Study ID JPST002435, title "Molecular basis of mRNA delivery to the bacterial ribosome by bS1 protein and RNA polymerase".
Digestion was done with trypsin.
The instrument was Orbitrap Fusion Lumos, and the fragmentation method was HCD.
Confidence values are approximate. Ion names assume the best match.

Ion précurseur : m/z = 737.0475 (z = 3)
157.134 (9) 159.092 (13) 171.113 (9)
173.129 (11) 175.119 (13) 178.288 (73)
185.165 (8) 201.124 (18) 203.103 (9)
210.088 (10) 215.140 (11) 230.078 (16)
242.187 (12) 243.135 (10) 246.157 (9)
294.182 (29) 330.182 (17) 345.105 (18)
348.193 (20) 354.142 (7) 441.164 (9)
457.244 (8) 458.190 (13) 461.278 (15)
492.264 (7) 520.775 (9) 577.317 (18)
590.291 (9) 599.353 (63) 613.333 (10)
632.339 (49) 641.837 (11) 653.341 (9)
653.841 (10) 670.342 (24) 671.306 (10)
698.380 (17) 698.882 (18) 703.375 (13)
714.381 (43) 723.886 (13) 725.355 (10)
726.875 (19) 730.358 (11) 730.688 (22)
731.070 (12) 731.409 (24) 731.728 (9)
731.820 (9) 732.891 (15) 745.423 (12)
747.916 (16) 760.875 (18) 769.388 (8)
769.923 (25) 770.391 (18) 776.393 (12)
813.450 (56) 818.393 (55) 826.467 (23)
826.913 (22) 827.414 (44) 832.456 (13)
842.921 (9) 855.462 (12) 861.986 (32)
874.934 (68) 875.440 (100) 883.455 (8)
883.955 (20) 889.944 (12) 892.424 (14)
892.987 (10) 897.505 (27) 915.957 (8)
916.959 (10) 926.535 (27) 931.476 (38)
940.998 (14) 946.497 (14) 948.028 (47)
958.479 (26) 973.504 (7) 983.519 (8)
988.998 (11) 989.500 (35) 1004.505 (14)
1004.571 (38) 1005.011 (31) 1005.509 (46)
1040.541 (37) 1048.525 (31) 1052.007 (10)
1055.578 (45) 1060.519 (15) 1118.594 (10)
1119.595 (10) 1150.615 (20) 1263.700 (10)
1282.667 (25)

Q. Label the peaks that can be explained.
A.
294.182 y2
671.306 y5
725.355 y12 2+
760.875 y13 2+
818.393 y14 2+
874.934 y15 2+
931.476 y16 2+
1005.011 y17 2+
670.342 y17 3+
1048.525 y18 2+
201.124 b2
348.193 b3
461.278 b4
769.923 b14 2+
958.479 b17 2+
330.182 b3-H2O
173.129 a2
875.440 y15 2+ isotope
1005.509 y17 2+ isotope

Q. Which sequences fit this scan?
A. ISFLIDADGKIEHVFDDFK, high
Probable second peptide in the scan: VAASQGVELGAGIEIVDPEVVR (3+), giving b2 171.113, y1 175.119, b5 457.244, y5 599.353, b7 613.333, y6 714.381, y7 813.450, b9 855.462, y8 926.535, b11 983.519, b12 1040.541, y9 1055.578, b14 1282.667